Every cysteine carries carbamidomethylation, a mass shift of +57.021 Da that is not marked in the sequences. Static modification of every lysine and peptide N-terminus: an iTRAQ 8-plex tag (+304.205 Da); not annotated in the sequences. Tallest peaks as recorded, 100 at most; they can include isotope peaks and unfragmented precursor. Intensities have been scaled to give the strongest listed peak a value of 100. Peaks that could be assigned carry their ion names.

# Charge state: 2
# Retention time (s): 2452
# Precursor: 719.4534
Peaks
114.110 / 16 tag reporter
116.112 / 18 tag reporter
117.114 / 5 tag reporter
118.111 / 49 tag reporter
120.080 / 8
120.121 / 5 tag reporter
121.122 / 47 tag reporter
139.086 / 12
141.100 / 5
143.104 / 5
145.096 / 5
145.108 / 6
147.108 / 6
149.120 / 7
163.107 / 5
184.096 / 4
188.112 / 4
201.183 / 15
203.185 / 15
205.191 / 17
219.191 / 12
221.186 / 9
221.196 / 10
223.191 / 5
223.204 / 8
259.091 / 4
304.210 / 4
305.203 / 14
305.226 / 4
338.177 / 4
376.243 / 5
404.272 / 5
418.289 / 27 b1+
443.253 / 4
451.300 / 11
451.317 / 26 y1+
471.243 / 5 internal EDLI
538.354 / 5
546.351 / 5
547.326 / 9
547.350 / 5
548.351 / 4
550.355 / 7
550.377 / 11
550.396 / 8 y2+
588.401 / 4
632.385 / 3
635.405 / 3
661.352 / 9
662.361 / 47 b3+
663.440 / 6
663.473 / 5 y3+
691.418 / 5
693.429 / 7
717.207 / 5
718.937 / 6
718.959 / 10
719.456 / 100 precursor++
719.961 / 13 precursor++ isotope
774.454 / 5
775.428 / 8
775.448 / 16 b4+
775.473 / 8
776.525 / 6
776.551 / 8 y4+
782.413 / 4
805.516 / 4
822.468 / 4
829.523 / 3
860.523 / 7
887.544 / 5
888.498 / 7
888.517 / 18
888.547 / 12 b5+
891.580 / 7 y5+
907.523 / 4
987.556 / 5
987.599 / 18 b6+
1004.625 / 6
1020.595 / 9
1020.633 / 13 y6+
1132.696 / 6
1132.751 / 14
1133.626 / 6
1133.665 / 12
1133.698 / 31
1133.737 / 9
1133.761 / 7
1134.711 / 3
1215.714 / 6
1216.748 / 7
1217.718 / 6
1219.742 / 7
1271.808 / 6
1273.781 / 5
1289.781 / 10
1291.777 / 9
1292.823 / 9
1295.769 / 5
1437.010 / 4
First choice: LEDLIVK 90%; else IEDIIVK 5%
Mods: only the fixed ones | Molecular formula: C52[13C]14H116N14[15N]2O18 | Calculated monoisotopic mass: 1436.9064 Da | Precursor error: -9.8 ppm | Backbone bonds with an ion: 6 of 6 | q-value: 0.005

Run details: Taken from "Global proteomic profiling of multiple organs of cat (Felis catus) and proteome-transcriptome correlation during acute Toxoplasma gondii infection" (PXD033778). organism=Felis catus. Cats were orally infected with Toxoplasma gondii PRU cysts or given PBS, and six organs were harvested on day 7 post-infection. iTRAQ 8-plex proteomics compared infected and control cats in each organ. Sample details: time: 7 days post-infection. Digestion: trypsin. Measurements were performed with TripleTOF 5600 as the instrument.